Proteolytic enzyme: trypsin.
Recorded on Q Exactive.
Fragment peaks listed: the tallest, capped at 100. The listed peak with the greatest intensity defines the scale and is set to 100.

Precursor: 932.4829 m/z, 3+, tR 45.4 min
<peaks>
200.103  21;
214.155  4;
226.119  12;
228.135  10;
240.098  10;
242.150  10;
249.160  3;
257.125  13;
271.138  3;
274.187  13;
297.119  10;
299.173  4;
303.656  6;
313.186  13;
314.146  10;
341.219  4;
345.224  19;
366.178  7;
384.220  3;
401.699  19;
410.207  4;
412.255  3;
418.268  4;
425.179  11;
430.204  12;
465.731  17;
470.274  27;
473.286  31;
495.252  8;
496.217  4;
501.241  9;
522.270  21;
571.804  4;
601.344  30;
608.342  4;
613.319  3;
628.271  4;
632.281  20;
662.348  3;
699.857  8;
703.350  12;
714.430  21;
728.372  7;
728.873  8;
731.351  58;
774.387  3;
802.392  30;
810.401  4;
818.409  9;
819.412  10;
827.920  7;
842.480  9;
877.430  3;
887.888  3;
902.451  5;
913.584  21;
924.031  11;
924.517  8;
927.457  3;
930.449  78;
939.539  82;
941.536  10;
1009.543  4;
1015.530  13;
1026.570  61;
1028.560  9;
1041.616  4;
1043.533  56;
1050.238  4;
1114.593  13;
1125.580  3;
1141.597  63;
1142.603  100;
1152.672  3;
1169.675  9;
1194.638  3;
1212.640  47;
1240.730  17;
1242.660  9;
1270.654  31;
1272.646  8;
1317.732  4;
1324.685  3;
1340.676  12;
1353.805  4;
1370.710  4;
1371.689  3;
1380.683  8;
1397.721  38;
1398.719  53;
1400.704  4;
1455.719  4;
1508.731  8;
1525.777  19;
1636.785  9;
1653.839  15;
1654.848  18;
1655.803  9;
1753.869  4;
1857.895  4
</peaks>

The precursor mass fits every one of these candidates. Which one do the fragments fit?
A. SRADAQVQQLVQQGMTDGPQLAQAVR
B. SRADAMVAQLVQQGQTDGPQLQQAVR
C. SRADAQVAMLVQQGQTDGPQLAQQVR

It is B, SRADAMVAQLVQQGQTDGPQLQQAVR. b and y ions matched: 9 for A, 31 for B and 24 for C.

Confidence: 99%
Matched peaks: 200.103 (internal-AQ), 226.119 (internal-PQ), 228.135 (internal-VQ), 257.125 (internal-QQ), 274.187 (y2), 299.173 (internal-VAQ), 314.146 (internal-QQG), 341.219 (internal-QLV), 345.224 (y3), 366.178 (b7++), 401.699 (b8++), 412.255 (internal-VAQL), 430.204 (b4), 465.731 (b9++), 470.274 (y8++), 473.286 (y4), 501.241 (b5), 522.270 (b10++), 571.804 (b11++), 601.344 (y5), 632.281 (b6), 662.348 (y12-NH3++), 699.857 (b13++), 714.430 (y6), 728.372 (b14++), 728.873 (b14++ 13C), 731.351 (b7), 802.392 (b8), 818.409 (y15-H2O++), 842.480 (y7), 902.451 (a9), 930.449 (b9), 939.539 (y8), 1043.533 (b10), 1125.580 (b11-NH3), 1142.603 (b11), 1194.638 (y11-H2O), 1212.640 (y11), 1242.660 (a12), 1270.654 (b12), 1340.676 (y12), 1380.683 (b13-H2O), 1397.721 (y13), 1398.719 (b13), 1455.719 (b14), 1508.731 (y14-NH3), 1525.777 (y14), 1636.785 (y15-NH3), 1653.839 (y15), 1654.848 (y15 13C)
Likely also present: QLAAQLAQQPTLAIASIK, charge 2, m/z 933.05; its peaks: 242.150 (b2), 313.186 (b3), 418.268 (y4), 1240.730 (y12), 1353.805 (y13)